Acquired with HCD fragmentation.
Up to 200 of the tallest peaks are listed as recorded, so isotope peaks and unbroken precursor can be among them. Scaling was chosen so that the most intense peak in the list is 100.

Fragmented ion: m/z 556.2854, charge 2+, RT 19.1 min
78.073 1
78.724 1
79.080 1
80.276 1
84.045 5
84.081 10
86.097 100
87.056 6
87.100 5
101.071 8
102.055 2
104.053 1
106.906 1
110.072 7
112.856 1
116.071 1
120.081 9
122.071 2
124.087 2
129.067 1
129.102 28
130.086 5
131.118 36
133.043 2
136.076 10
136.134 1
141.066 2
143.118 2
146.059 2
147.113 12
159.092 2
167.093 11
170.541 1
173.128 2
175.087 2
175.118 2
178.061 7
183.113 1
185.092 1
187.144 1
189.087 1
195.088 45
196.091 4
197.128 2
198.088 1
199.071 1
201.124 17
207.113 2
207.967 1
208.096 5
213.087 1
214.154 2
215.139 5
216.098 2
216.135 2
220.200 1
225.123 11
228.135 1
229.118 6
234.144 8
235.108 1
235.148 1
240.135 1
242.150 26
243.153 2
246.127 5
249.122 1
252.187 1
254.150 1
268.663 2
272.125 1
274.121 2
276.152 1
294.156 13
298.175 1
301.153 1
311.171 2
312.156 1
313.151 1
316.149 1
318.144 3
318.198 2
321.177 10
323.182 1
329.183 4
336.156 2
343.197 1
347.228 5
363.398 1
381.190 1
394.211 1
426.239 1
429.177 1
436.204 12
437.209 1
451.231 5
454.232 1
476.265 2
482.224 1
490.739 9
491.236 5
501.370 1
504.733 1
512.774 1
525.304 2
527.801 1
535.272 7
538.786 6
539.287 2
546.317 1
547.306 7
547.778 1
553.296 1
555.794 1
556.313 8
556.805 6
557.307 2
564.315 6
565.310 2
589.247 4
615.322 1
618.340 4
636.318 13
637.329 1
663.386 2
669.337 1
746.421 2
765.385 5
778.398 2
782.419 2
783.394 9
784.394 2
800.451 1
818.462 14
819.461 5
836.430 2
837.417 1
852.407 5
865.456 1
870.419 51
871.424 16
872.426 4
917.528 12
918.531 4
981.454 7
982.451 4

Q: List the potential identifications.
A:
* LQSFTVDSSK (confidence 99%)

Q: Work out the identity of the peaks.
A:
| m/z | ion |
|---|---|
| 147.113 | y1 |
| 234.144 | y2 |
| 321.177 | y3 |
| 436.204 | y4 |
| 535.272 | y5 |
| 636.318 | y6 |
| 783.394 | y7 |
| 870.419 | y8 |
| 242.150 | b2 |
| 329.183 | b3 |
| 129.102 | y1-H2O |
| 130.086 | y1-NH3 |
| 216.135 | y2-H2O |
| 765.385 | y7-H2O |
| 852.407 | y8-H2O |
| 981.454 | y9-NH3 |
| 490.739 | y9-H2O^2+ |
| 225.123 | b2-NH3 |
| 311.171 | b3-H2O |
| 312.156 | b3-NH3 |
| 214.154 | a2 |
| 547.778 | precursor-NH3^2+ |
| 173.128 | int(TV-CO) |
| 183.113 | int(TV-H2O) |
| 198.088 | int(QS-H2O) |
| 201.124 | int(TV) |
| 207.113 | int(SF-CO) |
| 216.098 | int(QS) |
| 235.108 | int(SF) |
| 249.122 | int(FT) |
| 316.149 | int(TVD) |
| 318.144 | int(SFT-H2O) |
| 336.156 | int(SFT) |
| 84.045 | Imm-Q-NH3 |
| 84.081 | Imm-K-NH3 |
| 86.097 | Imm-L/I |
| 101.071 | Imm-Q |
| 120.081 | Imm-F |
| 87.100 | Imm-L/I isotope |
| 235.148 | y2 isotope |
| 243.153 | b2 isotope |
| 437.209 | y4 isotope |
| 491.236 | y9-H2O^2+ isotope |
| 784.394 | y7 isotope |
| 871.424 | y8 isotope |
| 872.426 | y8 2nd isotope |
| 982.451 | y9-NH3 isotope |

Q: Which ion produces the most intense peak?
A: The signal at m/z 86.097 is annotated Imm-L/I: the immonium ion of leucine or isoleucine.

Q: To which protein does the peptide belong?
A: Filamin-B (FLNB, O75369), residues 1440 to 1449.

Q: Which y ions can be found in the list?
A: y1, y2, y3, y4, y5, y6, y7 and y8.

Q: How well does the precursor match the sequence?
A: +0.5 ppm, based on a calculated m/z of 556.2851.